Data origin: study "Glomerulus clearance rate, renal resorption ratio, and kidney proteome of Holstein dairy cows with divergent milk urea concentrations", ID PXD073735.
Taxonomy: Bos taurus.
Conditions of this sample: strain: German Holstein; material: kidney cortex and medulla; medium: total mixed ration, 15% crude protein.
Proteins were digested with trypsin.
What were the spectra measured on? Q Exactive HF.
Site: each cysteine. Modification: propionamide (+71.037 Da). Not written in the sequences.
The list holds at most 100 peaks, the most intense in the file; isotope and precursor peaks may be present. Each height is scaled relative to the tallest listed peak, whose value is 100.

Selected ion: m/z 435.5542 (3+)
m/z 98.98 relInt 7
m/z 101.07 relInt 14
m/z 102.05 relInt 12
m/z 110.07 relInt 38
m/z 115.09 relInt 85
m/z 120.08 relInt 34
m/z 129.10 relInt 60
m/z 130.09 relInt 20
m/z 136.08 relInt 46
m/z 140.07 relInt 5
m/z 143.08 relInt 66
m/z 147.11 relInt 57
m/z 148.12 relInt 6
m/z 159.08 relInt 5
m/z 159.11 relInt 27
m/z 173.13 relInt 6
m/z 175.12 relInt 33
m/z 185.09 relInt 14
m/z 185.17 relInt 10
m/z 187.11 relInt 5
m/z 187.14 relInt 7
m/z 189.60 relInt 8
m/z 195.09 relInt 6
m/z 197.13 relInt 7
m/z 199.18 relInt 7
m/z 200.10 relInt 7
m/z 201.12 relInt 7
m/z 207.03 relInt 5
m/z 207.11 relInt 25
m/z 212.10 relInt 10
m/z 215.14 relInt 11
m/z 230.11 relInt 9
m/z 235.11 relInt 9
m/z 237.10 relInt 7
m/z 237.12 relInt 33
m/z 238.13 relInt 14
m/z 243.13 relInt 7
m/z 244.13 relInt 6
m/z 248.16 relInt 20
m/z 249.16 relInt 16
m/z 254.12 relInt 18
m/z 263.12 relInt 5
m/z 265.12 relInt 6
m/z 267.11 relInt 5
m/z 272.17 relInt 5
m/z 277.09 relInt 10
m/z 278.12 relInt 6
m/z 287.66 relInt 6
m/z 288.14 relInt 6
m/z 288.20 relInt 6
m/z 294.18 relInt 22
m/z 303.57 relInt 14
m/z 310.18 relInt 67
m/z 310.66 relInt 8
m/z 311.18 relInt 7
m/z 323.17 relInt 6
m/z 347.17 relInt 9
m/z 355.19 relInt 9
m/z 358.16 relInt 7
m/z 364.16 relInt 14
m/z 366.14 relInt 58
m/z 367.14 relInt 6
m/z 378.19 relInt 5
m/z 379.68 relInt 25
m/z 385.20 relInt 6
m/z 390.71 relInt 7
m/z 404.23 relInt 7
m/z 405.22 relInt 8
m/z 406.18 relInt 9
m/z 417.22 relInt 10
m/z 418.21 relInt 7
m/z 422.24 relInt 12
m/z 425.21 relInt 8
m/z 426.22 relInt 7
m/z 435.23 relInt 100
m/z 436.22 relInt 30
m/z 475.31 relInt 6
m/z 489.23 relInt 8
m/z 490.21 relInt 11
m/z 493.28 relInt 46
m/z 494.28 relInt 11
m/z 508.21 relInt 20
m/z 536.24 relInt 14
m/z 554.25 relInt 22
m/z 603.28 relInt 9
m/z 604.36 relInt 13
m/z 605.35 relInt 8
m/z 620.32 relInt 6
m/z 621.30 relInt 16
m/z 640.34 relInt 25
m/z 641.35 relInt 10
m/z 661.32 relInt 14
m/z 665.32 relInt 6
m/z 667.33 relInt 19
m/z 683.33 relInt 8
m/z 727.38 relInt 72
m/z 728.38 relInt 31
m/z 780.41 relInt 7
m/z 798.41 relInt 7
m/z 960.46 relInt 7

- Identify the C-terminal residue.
  K = lysine.

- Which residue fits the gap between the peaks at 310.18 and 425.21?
  The peaks are 115.03 apart, matching aspartate (D) with residue mass 115.03.

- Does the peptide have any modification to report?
  Negative.

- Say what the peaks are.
  101.07 (a1), 102.05 (imm. E), 110.07 (imm. H), 129.10 (y1-H2O), 130.09 (y1-NH3), 136.08 (imm. Y), 147.11 (y1), 148.12 (y1 isotope), 212.10 (b2-H2O), 230.11 (b2), 254.12 (b5-H2O^2), 263.12 (b5^2), 310.18 (y2), 310.66 (b6-H2O^2), 311.18 (y2 isotope), 390.71 (y6^2), 406.18 (b4-H2O), 425.21 (y3), 508.21 (b5-NH3), 536.24 (y4-H2O), 554.25 (y4), 620.32 (b6-H2O), 621.30 (b6-NH3), 667.33 (y5), 780.41 (y6)

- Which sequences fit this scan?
  QTGHTLLEDYK
Estimated confidence: firm

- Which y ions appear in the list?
  y1, y2, y3, y4, y5 and y6.

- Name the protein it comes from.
  Spartin (SPART, A0JNJ3), residues 619 to 629.

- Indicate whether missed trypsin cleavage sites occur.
  No missed sites.

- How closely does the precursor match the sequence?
  Error 0.0 ppm vs. calculated m/z 435.5542.